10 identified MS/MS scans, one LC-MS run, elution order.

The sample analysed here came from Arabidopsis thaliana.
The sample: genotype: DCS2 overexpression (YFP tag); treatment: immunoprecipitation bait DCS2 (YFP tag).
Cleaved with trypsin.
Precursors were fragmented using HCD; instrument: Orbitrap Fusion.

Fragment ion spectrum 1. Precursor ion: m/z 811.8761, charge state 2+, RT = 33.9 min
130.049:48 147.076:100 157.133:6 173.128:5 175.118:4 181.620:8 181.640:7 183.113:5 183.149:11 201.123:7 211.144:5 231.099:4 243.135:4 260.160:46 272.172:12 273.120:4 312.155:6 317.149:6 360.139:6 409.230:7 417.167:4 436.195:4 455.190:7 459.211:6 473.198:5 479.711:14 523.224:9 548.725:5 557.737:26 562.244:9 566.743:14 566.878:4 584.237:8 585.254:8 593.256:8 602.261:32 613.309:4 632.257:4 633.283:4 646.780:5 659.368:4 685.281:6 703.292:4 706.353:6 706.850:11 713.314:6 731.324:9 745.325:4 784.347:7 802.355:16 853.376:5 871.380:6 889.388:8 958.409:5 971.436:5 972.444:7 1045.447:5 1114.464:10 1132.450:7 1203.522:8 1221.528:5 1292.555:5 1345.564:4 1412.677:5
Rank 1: VTEEGSQASSSSAAAIQ
Confidence in the match: 0.99
Other candidates: none close
Annotated peaks:
130.049: y1-NH3
147.076: y1
173.128: a2
183.113: b2-H2O
201.123: b2
231.099: internal TE
243.135: y2-NH3
260.160: y2
273.120: internal GSQ
312.155: b3-H2O
360.139: internal TEE
459.211: b4
585.254: b6-H2O
713.314: b7-H2O
731.324: b7
784.347: b8-H2O
802.355: b8
871.380: b9-H2O
889.388: b9
958.409: b10-H2O
1045.447: b11-H2O
1203.522: b13-H2O
1221.528: b13
1292.555: b14

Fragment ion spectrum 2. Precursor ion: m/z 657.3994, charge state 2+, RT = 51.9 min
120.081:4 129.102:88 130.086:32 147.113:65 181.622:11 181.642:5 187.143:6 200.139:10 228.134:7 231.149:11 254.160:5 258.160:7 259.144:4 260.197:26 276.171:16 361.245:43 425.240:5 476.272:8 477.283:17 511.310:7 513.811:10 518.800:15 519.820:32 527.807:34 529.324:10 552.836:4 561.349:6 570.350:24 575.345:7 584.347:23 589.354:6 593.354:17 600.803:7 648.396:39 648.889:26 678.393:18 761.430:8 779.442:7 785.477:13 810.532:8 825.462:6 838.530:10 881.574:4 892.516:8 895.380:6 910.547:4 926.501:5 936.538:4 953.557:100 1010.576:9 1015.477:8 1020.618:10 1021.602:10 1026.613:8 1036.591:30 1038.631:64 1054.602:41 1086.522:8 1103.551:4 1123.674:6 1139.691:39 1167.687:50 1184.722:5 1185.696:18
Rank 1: KFPRPVLDTLK
Confidence in the match: 0.99
Other candidates: none close
Annotated peaks:
120.081: immonium F
129.102: y1-H2O
130.086: y1-NH3
147.113: y1
254.160: internal PR
258.160: b2-H2O
259.144: b2-NH3
260.197: y2
276.171: b2
361.245: y3
425.240: internal PVLD
476.272: y4
477.283: b8++
511.310: b4-H2O
518.800: b9-H2O++
519.820: y9++
527.807: b9++
529.324: b4
575.345: b10-H2O++
584.347: b10++
589.354: y5
593.354: y10++
648.396: p-H2O++
648.889: p-NH3++
678.393: internal PRPVLD
785.477: y7
810.532: a7
838.530: b7
936.538: b8-NH3
953.557: b8
1020.618: y9-H2O
1021.602: y9-NH3
1026.613: a9
1036.591: b9-H2O
1038.631: y9
1054.602: b9
1139.691: a10
1167.687: b10
1185.696: y10

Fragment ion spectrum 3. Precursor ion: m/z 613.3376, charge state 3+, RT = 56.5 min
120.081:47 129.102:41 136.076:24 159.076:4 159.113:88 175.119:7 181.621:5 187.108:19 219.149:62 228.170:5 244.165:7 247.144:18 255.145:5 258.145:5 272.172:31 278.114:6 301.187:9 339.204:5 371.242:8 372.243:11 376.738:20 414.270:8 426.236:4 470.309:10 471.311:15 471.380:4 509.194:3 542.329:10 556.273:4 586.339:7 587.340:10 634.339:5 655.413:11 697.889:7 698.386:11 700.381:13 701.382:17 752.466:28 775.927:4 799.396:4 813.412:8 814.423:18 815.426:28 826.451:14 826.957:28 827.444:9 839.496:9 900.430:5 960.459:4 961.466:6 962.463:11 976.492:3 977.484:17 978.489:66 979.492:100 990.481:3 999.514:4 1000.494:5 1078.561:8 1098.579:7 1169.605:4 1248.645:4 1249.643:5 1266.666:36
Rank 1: SVTGVKPASGDSPLQLGPK
Confidence in the match: 0.99
Other candidates: none close
Annotated peaks:
129.102: y1-H2O
159.113: a2
187.108: b2
244.165: y2
258.145: internal VTG
301.187: y3
339.204: internal PLQ
376.738: y7++
414.270: y4
426.236: b5-H2O
542.329: y5
655.413: y6
697.889: y14++
698.386: y14++ isotope
752.466: y7
775.927: y16++
826.451: y17++
826.957: y17++ isotope
839.496: y8
999.514: b11
1098.579: y11
1169.605: y12
1249.643: y13-NH3
1266.666: y13

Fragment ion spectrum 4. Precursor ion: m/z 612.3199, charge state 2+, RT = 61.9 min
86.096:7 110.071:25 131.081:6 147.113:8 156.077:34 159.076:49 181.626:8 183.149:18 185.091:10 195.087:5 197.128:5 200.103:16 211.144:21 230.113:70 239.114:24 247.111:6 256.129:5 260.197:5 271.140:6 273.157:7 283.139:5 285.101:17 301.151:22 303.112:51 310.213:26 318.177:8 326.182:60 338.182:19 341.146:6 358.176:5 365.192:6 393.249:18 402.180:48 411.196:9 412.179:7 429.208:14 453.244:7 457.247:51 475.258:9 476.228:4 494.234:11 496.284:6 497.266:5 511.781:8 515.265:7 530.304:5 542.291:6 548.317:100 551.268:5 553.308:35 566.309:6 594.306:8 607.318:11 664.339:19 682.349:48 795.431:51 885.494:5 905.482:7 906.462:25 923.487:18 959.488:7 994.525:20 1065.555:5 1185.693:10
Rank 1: TGAAQIEGGIHGL
Confidence in the match: 0.99
Other candidates: none close
Annotated peaks:
86.096: immonium L/I
110.071: immonium H
131.081: a2
159.076: b2
195.087: internal HG
200.103: internal AQ
230.113: b3
271.140: internal AAQ
273.157: a4
283.139: b4-H2O
301.151: b4
326.182: y3
365.192: internal GGIH
411.196: b5-H2O
412.179: b5-NH3
429.208: b5
453.244: y9-H2O++
496.284: y5
542.291: b6
553.308: y6
664.339: y7-H2O
682.349: y7
795.431: y8
905.482: y9-H2O
906.462: y9-NH3
923.487: y9
994.525: y10
1065.555: y11

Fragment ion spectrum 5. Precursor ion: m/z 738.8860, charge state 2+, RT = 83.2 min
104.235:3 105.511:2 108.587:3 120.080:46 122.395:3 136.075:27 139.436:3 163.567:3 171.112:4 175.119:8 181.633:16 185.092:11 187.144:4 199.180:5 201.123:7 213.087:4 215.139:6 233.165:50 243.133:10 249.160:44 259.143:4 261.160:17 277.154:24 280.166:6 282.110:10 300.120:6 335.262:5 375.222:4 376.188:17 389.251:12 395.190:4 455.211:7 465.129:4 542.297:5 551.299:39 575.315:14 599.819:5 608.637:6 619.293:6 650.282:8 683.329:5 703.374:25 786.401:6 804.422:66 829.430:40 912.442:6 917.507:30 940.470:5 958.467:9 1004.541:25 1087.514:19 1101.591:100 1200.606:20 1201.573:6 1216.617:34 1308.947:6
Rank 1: FLDPSLTQADLTR
Confidence in the match: 0.99
Other candidates: none close
Annotated peaks:
120.080: immonium F
175.119: y1
185.092: internal PS
187.144: internal LT-CO
201.123: internal SL
213.087: internal DP
215.139: internal LT
233.165: a2
259.143: y2-NH3
261.160: b2
282.110: internal DPS-H2O
300.120: internal DPS
376.188: b3
389.251: y3
542.297: y10-H2O++
551.299: y10++
575.315: y5
703.374: y6
804.422: y7
917.507: y8
1004.541: y9
1101.591: y10
1216.617: y11

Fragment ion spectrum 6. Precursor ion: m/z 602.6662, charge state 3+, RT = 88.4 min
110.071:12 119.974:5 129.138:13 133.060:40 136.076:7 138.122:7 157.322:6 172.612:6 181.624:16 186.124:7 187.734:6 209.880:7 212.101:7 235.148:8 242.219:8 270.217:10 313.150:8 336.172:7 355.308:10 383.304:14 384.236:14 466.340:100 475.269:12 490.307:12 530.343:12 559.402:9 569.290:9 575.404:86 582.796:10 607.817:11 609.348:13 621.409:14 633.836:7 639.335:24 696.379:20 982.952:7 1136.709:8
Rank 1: NRIPQSPQENLILGLN
Confidence in the match: 0.90
Other candidates: none close
Annotated peaks:
133.060: y1
313.150: internal PQS
384.236: b3
582.796: b10++
609.348: b5
639.335: b11++
696.379: b6

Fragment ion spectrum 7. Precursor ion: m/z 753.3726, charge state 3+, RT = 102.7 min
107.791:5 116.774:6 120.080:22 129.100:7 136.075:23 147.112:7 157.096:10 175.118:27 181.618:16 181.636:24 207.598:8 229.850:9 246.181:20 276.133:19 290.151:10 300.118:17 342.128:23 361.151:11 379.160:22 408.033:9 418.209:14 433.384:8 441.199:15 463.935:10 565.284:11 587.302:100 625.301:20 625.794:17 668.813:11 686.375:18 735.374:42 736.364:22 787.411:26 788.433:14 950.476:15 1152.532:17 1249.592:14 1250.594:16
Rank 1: AAFQFISGVSPSDYTVPEDVK selected as M+1
Confidence in the match: 0.99
Other candidates: none close
Annotated peaks:
120.080: immonium F
129.100: y1-H2O
136.075: immonium Y
147.112: y1
157.096: internal GV
246.181: y2
276.133: internal FQ
290.151: b3
300.118: internal PSD
342.128: internal PED
418.209: b4
441.199: internal VPED
565.284: b5
587.302: y5
625.301: y11++
668.813: y12++
686.375: y6
787.411: y7
950.476: y8
1152.532: y10
1249.592: y11
1250.594: y11 isotope

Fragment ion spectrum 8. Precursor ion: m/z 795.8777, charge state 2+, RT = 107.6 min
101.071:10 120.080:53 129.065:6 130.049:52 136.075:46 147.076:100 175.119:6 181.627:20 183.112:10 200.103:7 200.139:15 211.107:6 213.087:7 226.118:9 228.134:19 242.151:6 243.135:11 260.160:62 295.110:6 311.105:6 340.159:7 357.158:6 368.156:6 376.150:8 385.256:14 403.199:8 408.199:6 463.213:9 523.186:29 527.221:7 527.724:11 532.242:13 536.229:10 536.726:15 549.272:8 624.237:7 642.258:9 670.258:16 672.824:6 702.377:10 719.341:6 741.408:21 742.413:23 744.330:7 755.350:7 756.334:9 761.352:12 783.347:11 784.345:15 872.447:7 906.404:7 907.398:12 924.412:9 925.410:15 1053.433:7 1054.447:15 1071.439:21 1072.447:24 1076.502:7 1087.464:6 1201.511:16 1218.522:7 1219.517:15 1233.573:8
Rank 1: QVGYTPDYM(+15.99)FLLQ
Confidence in the match: 0.99
Other candidates: none close
Annotated peaks:
101.071: a1
120.080: immonium F
129.065: y1-H2O
130.049: y1-NH3
136.075: immonium Y
147.076: y1
200.139: a2
211.107: b2-NH3
213.087: internal PD
228.134: b2
242.151: y2-H2O
243.135: y2-NH3
260.160: y2
295.110: internal M(+15.99)F
311.105: internal YM(+15.99)
376.150: internal PDY
523.186: internal PDYM(+15.99)
532.242: b5-NH3
549.272: b5
670.258: internal PDYM(+15.99)F
744.330: b7-NH3
761.352: b7
906.404: b8-H2O
907.398: b8-NH3
924.412: b8
1053.433: b9-H2O
1071.439: b9
1072.447: b9 isotope
1201.511: b10-NH3
1218.522: b10

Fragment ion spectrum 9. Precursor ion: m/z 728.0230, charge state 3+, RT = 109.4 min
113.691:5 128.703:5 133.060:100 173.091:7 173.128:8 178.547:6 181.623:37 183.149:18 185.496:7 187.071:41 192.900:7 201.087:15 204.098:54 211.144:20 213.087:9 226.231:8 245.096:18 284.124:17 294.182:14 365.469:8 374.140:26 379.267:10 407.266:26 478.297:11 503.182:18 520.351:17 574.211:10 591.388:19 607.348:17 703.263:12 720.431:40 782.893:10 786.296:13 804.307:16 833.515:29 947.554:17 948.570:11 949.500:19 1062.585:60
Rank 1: IPPVLAELNDPM(+15.99)EEAETIAN
Confidence in the match: 0.99
Other candidates: none close
Annotated peaks:
133.060: y1
173.091: internal AE-CO
183.149: a2
187.071: y2-NH3
201.087: internal AE
204.098: y2
211.144: b2
213.087: internal DP
245.096: internal PM(+15.99)
294.182: internal PPV
374.140: internal PM(+15.99)E
407.266: b4
503.182: internal PM(+15.99)EE
520.351: b5
591.388: b6
607.348: internal PPVLAE
703.263: internal PM(+15.99)EEAE
720.431: b7
833.515: b8
947.554: b9
1062.585: b10

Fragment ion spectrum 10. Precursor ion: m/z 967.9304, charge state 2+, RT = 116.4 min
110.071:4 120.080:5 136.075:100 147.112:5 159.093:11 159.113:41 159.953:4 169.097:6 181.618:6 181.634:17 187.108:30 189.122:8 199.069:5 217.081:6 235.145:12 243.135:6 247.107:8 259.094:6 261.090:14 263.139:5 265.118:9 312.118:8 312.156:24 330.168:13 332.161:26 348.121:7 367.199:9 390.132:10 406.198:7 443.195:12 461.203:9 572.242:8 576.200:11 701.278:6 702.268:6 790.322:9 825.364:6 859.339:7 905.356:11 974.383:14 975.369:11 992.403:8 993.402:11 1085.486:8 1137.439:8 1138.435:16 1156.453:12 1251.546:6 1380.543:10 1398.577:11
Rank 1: ESIMEEADSYIEYVSVA
Confidence in the match: 0.90
Other candidates: none close
Annotated peaks:
136.075: immonium Y
189.122: y2
199.069: b2-H2O
217.081: b2
312.156: b3-H2O
330.168: b3
332.161: internal SIM
390.132: internal MEE
406.198: internal YIE
443.195: b4-H2O
461.203: b4
572.242: b5-H2O
701.278: b6-H2O
790.322: b7
905.356: b8
974.383: b9-H2O
992.403: b9
1137.439: b10-H2O